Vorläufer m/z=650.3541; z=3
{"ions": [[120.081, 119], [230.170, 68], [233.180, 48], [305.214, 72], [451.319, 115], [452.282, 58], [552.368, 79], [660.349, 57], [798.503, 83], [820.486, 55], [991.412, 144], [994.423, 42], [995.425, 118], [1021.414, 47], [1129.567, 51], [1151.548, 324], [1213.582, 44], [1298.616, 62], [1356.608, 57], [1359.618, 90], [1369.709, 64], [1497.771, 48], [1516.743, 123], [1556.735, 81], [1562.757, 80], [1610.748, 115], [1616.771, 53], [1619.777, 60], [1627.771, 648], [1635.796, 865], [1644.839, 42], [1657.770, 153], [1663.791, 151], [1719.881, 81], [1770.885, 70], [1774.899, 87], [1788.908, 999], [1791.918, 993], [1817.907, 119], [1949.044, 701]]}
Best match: [+304.2071]-FQGMVFDFVTK[+304.2071] plus a sodium ion in place of a proton (+21.982 Da), site not determined, probability 40%
Precursor neutral mass: 1948.040 Da
What each peak is:
120.081	imm. F
305.214	cleaved tag
451.319	y1
452.282	b1
552.368	y2
798.503	y4
1151.548	b7
1298.616	b8
1369.709	y9
1497.771	y10
1949.044	prec

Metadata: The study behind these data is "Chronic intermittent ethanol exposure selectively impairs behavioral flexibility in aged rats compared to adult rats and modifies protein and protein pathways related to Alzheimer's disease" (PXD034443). The specimen is from Rattus norvegicus. Sample conditions: material: hippocampus; time: aged (70 weeks old at start); tmt mix: ethanol gavage and water gavage rats; fraction: 19. The peptides result from digestion with trypsin. Data acquired on Q Exactive HF.